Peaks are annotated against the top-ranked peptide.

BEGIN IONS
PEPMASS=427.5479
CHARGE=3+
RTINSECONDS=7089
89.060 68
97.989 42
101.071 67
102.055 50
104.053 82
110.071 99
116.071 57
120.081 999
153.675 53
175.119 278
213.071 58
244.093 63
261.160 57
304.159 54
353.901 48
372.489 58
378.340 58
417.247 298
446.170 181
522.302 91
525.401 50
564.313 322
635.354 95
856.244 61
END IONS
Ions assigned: y1 +R at 175.119; y2 +E at 304.159; y3 +L at 417.247; y4 +F at 564.313; y5 +A at 635.354; b4 at 446.170; int QD at 244.093; int FL at 261.160; imm. Q at 101.071; imm. E at 102.055; imm. M at 104.053; imm. F at 120.081
Top candidate: MAQDLSAFLER (confidence 99%)
Molecular formula: C55H89N15O18S
Theoretical neutral mass: 1279.6231 Da
Error: -0.9 ppm
Matched intensity: 77%
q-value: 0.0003
Protein: Iron-sulfur cluster carrier protein (mrp, O24999)
Residues: 336-346
Protein's organism: Helicobacter pylori
Neutral mass: 1279.622 Da

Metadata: The sample: organism: Helicobacter pylori. The digest was prepared with trypsin.